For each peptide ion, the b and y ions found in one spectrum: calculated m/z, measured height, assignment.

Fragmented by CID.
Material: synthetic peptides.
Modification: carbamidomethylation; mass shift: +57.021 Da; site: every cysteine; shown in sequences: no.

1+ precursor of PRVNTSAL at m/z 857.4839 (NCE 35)
726.389 : 10000 <b7>
655.352 : 2905 <b6>
760.431 : 2410 <y7>
254.161 : 2275 <b2>
568.320 : 2207 <b5>
467.272 : 1858 <b4>
353.230 : 1405 <b3>
604.330 : 1019 <y6>
505.262 : 276 <y5>
391.219 : 272 <y4>
290.171 : 117 <y3>

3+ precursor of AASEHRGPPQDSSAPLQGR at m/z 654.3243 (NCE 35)
573.768 : 10000 <b11²⁺>
570.336 : 7783 <y5>
801.908 : 7397 <y15²⁺>
815.437 : 6748 <y8>
909.946 : 5278 <y17²⁺>
696.319 : 3789 <b14²⁺>
733.379 : 3533 <y14²⁺>
626.818 : 3169 <y12²⁺>
930.464 : 2452 <y9>
641.373 : 2346 <y6>
728.405 : 2163 <y7>
516.255 : 2002 <b10²⁺>
866.430 : 1710 <y16²⁺>
709.338 : 1418 <b7>
617.284 : 1132 <b12²⁺>
496.215 : 881 <b5>
578.291 : 768 <y11²⁺>
1155.575 : 755 <y11>
285.672 : 737 <y5²⁺>
865.416 : 569 <b17²⁺>
452.225 : 548 <b9²⁺>
1058.522 : 461 <y10>
403.699 : 448 <b8²⁺>
806.390 : 423 <b8>
473.283 : 374 <y4>
360.199 : 331 <y3>
945.464 : 269 <y18²⁺>
744.845 : 217 <b15²⁺>
660.800 : 191 <b13²⁺>
1391.630 : 181 <b14>
359.156 : 178 <b4>
232.140 : 172 <y2>
529.765 : 167 <y10²⁺>
355.172 : 166 <b7²⁺>
321.190 : 154 <y6²⁺>
1031.502 : 144 <b10>
230.114 : 143 <b3>
1146.529 : 131 <b11>
903.443 : 60 <b9>
408.222 : 45 <y8²⁺>
1309.650 : 41 <y13>
1320.593 : 32 <b13>
1252.628 : 26 <y12>
652.316 : 20 <b6>
237.145 : 8 <y4²⁺>

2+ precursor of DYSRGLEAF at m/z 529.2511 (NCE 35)
446.712 : 10000 <b8²⁺>
892.416 : 7793 <b8>
821.379 : 5464 <b7>
166.086 : 3264 <y1>
692.336 : 3206 <b6>
692.373 : 3206 <y6>
779.405 : 3042 <y7>
237.123 : 2791 <y2>
366.130 : 1204 <b3>
366.166 : 1204 <y3>
279.098 : 837 <b2>
522.231 : 441 <b4>
411.193 : 389 <b7²⁺>
471.738 : 149 <y8²⁺>
579.252 : 121 <b5>
479.250 : 113 <y4>
390.206 : 86 <y7²⁺>
536.271 : 47 <y5>
346.672 : 35 <b6²⁺>
346.690 : 35 <y6²⁺>
290.130 : 6 <b5²⁺>

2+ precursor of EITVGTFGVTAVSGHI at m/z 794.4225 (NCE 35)
1145.595 : 10000 <y12>
840.457 : 9028 <y9>
1076.562 : 8252 <b11>
684.367 : 6777 <y7>
987.526 : 6689 <y10>
673.359 : 5923 <y14²⁺>
583.320 : 5557 <y6>
748.388 : 4019 <b7>
512.283 : 3936 <y5>
1244.663 : 3198 <y13>
1088.573 : 3035 <y11>
413.214 : 3027 <y4>
783.436 : 2942 <y8>
728.875 : 2910 <b15²⁺>
326.182 : 2340 <y3>
1175.631 : 2235 <b12>
904.477 : 1846 <b9>
622.835 : 1482 <y13²⁺>
601.319 : 1252 <b6>
1262.663 : 1151 <b13>
1005.525 : 1019 <b10>
443.250 : 972 <b4>
344.182 : 908 <b3>
573.301 : 739 <y12²⁺>
1345.711 : 674 <y14>
805.409 : 637 <b8>
729.901 : 593 <y15²⁺>
269.161 : 545 <y2>
494.267 : 362 <y10²⁺>
500.271 : 341 <b5>
392.222 : 193 <y8²⁺>
1319.684 : 169 <b14>
243.134 : 122 <b2>
1458.795 : 29 <y15>

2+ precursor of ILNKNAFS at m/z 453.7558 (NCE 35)
680.336 : 10000 <y6>
401.235 : 4368 <b7²⁺>
801.462 : 2954 <b7>
227.175 : 2683 <b2>
654.393 : 1757 <b6>
253.118 : 765 <y2>
793.420 : 731 <y7>
566.293 : 579 <y5>
397.214 : 398 <y7²⁺>
341.218 : 391 <b3>
438.198 : 186 <y4>
583.356 : 136 <b5>
469.313 : 132 <b4>
327.700 : 111 <b6²⁺>
235.160 : 83 <b4²⁺>
340.672 : 60 <y6²⁺>
324.155 : 49 <y3>
292.182 : 19 <b5²⁺>
283.650 : 15 <y5²⁺>

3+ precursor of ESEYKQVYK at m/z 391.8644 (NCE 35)
333.203 : 10000 <y5²⁺>
414.734 : 8633 <y6²⁺>
383.174 : 8018 <b6²⁺>
409.245 : 7314 <y3>
310.176 : 6689 <y2>
479.256 : 2020 <y7²⁺>
537.303 : 1151 <y4>
269.155 : 864 <y4²⁺>
522.772 : 608 <y8²⁺>
205.126 : 431 <y3²⁺>
147.113 : 381 <y1>
637.283 : 367 <b5>
346.124 : 356 <b3>
514.240 : 355 <b8²⁺>
319.145 : 193 <b5²⁺>
432.709 : 115 <b7²⁺>

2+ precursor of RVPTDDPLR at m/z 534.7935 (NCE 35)
684.331 : 10000 <b6>
385.256 : 9404 <y3>
569.304 : 2422 <b5>
500.283 : 1836 <y4>
175.119 : 481 <y1>
894.468 : 358 <b8>
813.410 : 229 <y7>
912.479 : 189 <y8>
407.209 : 77 <y7²⁺>
256.177 : 76 <b2>
391.196 : 71 <b7²⁺>
456.743 : 43 <y8²⁺>
454.277 : 36 <b4>
781.384 : 33 <b7>
288.203 : 22 <y2>
615.310 : 22 <y5>
447.738 : 17 <b8²⁺>
716.357 : 13 <y6>
285.156 : 6 <b5²⁺>
342.669 : 5 <b6²⁺>
308.158 : 5 <y5²⁺>

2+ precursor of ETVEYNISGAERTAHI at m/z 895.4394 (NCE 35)
829.892 : 10000 <b15²⁺>
941.480 : 9204 <y9>
1168.607 : 3635 <y11>
1521.718 : 3396 <b14>
854.448 : 3250 <y8>
1054.564 : 2493 <y10>
1331.670 : 2057 <y12>
730.860 : 1642 <y13²⁺>
597.347 : 1582 <y5>
726.389 : 1525 <y6>
666.339 : 1340 <y12²⁺>
780.394 : 1199 <y14²⁺>
441.246 : 1026 <y4>
797.426 : 970 <y7>
849.399 : 783 <b7>
1349.633 : 716 <b12>
1460.713 : 629 <y13>
269.161 : 599 <y2>
1450.681 : 498 <b13>
736.315 : 383 <b6>
1193.532 : 283 <b11>
584.807 : 240 <y11²⁺>
1064.490 : 235 <b10>
459.209 : 233 <b4>
622.272 : 221 <b5>
936.431 : 205 <b8>
340.198 : 196 <y3>
330.166 : 133 <b3>
993.452 : 117 <b9>
1559.781 : 94 <y14>
471.244 : 82 <y9²⁺>
675.320 : 79 <b12²⁺>
1658.777 : 13 <b15>
427.728 : 4 <y8²⁺>
1660.829 : 3 <y15>

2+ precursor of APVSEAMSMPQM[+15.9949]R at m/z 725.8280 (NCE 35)
547.266 : 10000 <y4>
765.338 : 4973 <y6>
904.390 : 3926 <b9>
678.306 : 3308 <y5>
967.416 : 2659 <y8>
896.379 : 2455 <y7>
686.318 : 2188 <b7>
1183.490 : 2059 <y10>
555.277 : 1501 <b6>
690.309 : 1393 <y12²⁺>
484.212 : 1292 <y8²⁺>
484.240 : 1292 <b5>
773.350 : 1100 <b8>
1096.458 : 745 <y9>
1282.559 : 403 <y11>
268.166 : 341 <b3>
1276.537 : 306 <b12>
592.249 : 264 <y10²⁺>
450.213 : 229 <y3>
383.173 : 182 <y6²⁺>
355.198 : 152 <b4>
322.154 : 152 <y2>
1129.502 : 129 <b11>
1001.443 : 108 <b10>

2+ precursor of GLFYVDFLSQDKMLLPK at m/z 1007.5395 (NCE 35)
1770.913 : 10000 <b15>
1059.587 : 5229 <y9>
955.492 : 4277 <b8>
1319.739 : 2964 <y11>
1434.766 : 2939 <y12>
729.469 : 2920 <y6>
1657.829 : 2646 <b14>
1172.671 : 2554 <y10>
972.555 : 2522 <y8>
848.953 : 2091 <y14²⁺>
842.408 : 1838 <b7>
601.374 : 1351 <y5>
922.487 : 1306 <y15²⁺>
1285.610 : 1305 <b11>
844.496 : 1304 <y7>
1533.834 : 1075 <y13>
767.421 : 1064 <y13²⁺>
357.250 : 990 <y3>
695.340 : 864 <b6>
1544.745 : 742 <b13>
580.313 : 688 <b5>
829.418 : 684 <b14²⁺>
1042.524 : 663 <b9>
481.245 : 616 <b4>
1413.705 : 584 <b12>
979.029 : 527 <y16²⁺>
470.334 : 472 <y4>
934.487 : 443 <b16²⁺>
717.887 : 421 <y12²⁺>
1170.583 : 393 <b10>
318.181 : 327 <b3>
772.876 : 320 <b13²⁺>
885.960 : 302 <b15²⁺>
707.356 : 249 <b12²⁺>
660.373 : 239 <y11²⁺>
1696.898 : 224 <y14>
530.297 : 180 <y9²⁺>
1867.966 : 96 <b16>
1843.966 : 43 <y15>

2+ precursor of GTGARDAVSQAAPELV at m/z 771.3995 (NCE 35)
1085.533 : 10000 <b12>
457.266 : 4680 <y4>
712.860 : 2544 <b15²⁺>
1014.496 : 1967 <b11>
728.369 : 1885 <b8>
656.318 : 1097 <b14²⁺>
528.303 : 1057 <y5>
943.459 : 1016 <b10>
814.430 : 966 <y8>
815.401 : 710 <b9>
599.340 : 446 <y6>
727.398 : 356 <y7>
543.270 : 205 <b12²⁺>
629.300 : 198 <b7>
1311.629 : 142 <b14>
591.797 : 134 <b13²⁺>
913.499 : 114 <y9>
507.752 : 113 <b11²⁺>
984.536 : 107 <y10>
558.263 : 104 <b6>
443.236 : 94 <b5>
628.336 : 84 <y12²⁺>
742.889 : 80 <y15²⁺>
231.170 : 76 <y2>
692.365 : 73 <y14²⁺>
408.204 : 55 <b9²⁺>
1255.664 : 46 <y12>
287.135 : 39 <b4>
1099.563 : 34 <y11>
360.213 : 32 <y3>
1326.701 : 31 <y13>
472.233 : 19 <b10²⁺>
1182.586 : 16 <b13>
1424.713 : 5 <b15>
216.098 : 2 <b3>
1383.723 : 1 <y14>

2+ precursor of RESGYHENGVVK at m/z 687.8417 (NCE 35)
430.188 : 10000 <b7²⁺>
430.204 : 10000 <b4>
945.479 : 3208 <y8>
1228.571 : 698 <b11>
565.255 : 679 <b10²⁺>
515.720 : 670 <b9²⁺>
645.357 : 361 <y6>
516.314 : 254 <y5>
286.151 : 232 <b2>
1030.434 : 188 <b9>
487.210 : 152 <b8²⁺>
402.271 : 123 <y4>
614.789 : 116 <b11²⁺>
1129.502 : 80 <b10>
1089.532 : 76 <y10>
609.791 : 76 <y11²⁺>
345.250 : 56 <y3>
1218.575 : 51 <y11>
545.270 : 40 <y10²⁺>
593.268 : 38 <b5>
373.183 : 33 <b3>
973.412 : 29 <b8>
246.181 : 25 <y2>
859.369 : 19 <b7>
323.182 : 15 <y6²⁺>
730.327 : 8 <b6>
1002.500 : 6 <y9>

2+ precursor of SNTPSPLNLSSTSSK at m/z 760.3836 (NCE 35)
609.322 : 10000 <y12²⁺>
1217.637 : 7197 <y12>
659.846 : 6309 <y13²⁺>
1033.552 : 2981 <y10>
596.289 : 1337 <y6>
303.130 : 991 <b3>
823.416 : 886 <y8>
1120.584 : 753 <y11>
709.373 : 728 <y7>
509.257 : 559 <y5>
517.280 : 493 <y10²⁺>
924.479 : 416 <b9>
1318.685 : 333 <y13>
487.215 : 295 <b5>
1199.590 : 238 <b12>
560.796 : 226 <y11²⁺>
1011.511 : 224 <b10>
422.225 : 213 <y4>
321.177 : 181 <y3>
811.394 : 174 <b8>
697.352 : 173 <b7>
1286.622 : 108 <b13>
936.500 : 96 <y9>
1098.543 : 79 <b11>
1373.654 : 68 <b14>
716.868 : 53 <y14²⁺>
234.145 : 36 <y2>
400.183 : 30 <b4>
584.267 : 9 <b6>
355.190 : 8 <y7²⁺>
468.753 : 4 <y9²⁺>
412.211 : 3 <y8²⁺>

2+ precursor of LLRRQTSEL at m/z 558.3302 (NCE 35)
501.788 : 10000 <y8²⁺>
492.783 : 5166 <b8²⁺>
428.262 : 2487 <b7²⁺>
445.246 : 1870 <y7²⁺>
889.485 : 812 <y7>
227.175 : 499 <b2>
539.378 : 473 <b4>
383.277 : 427 <b3>
733.384 : 425 <y6>
384.746 : 365 <b6²⁺>
348.177 : 253 <y3>
855.516 : 224 <b7>
367.196 : 213 <y6²⁺>
270.192 : 194 <b4²⁺>
261.145 : 178 <y2>
577.283 : 159 <y5>
449.224 : 146 <y4>
334.222 : 131 <b5²⁺>
667.436 : 109 <b5>
1002.569 : 94 <y8>
984.559 : 89 <b8>
768.484 : 10 <b6>